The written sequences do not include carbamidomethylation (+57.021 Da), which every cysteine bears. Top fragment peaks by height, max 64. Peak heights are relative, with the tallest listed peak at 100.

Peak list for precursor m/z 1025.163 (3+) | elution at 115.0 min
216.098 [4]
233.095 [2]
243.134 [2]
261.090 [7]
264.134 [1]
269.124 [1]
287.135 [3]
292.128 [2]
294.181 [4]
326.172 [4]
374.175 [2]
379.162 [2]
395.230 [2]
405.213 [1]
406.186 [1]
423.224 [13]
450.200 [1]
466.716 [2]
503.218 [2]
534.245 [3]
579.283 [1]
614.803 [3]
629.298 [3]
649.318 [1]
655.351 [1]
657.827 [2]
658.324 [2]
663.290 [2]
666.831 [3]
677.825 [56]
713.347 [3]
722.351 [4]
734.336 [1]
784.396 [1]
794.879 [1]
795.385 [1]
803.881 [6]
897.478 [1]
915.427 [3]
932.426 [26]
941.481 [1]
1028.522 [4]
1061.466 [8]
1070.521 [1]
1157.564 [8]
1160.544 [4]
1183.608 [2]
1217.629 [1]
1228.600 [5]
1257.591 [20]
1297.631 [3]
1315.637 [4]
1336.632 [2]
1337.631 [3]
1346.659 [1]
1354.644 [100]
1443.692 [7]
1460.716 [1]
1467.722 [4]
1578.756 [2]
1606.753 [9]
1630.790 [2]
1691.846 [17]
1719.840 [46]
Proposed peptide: MELEQQRIEASQYLPPVEPTAEQACR - 0.99
Chemical formula: C130H209N37O45S2; Calculated mass: 3072.4645 Da; Intensity explained: 95%; Cleavages seen: 18 of 25; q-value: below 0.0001; Protein match: Uncharacterized protein (LtaPh_1405600, A0A640KBY1); Taxon: Leishmania tarentolae; Residues the ladder does not order: M1-E2, Q5-R7, P19-A21, A24-R26
Peak annotations: int. SQ (216.098); a2 (233.095); int. EL (243.134); b2 (261.090); int. QY-CO (264.134); int. ASQ-H2O (269.124); int. ASQ (287.135); int. QY (292.128); int. PPV (294.181); int. PVE (326.172); b3 (374.175); int. SQY (379.162); int. QYL (405.213); y3 (406.186); int. PPVE (423.224); int. ASQY (450.200); y8^2+ (466.716); b4 (503.218); y4 (534.245); b9^2+ (579.283); b10^2+ (614.803); y11^2+ (629.298); b11-H2O^2+ (649.318); b11^2+ (658.324); y5 (663.290); y12^2+ (677.825); b12-H2O^2+ (713.347); b12^2+ (722.351); b13-H2O^2+ (794.879); b13-H2O^2+ 13C (795.385); b13^2+ (803.881); b7 (915.427); y8 (932.426); b8 (1028.522); y9 (1061.466); b9 (1157.564); y10 (1160.544); b10 (1228.600); y11 (1257.591); b11-H2O (1297.631); b11 (1315.637); y12-H2O (1336.632); y12 (1354.644); b12 (1443.692); y13 (1467.722); a13 (1578.756); b13 (1606.753); y14 (1630.790); a14 (1691.846); b14 (1719.840)

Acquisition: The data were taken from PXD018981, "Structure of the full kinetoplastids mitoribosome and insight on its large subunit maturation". The study covers Leishmania tarentolae and Trypanosoma cruzi cruzi. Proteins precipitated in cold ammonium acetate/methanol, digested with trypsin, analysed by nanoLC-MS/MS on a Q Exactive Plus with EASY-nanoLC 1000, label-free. Proteins were proteolysed with trypsin. The technique used to fragment the peptides was HCD.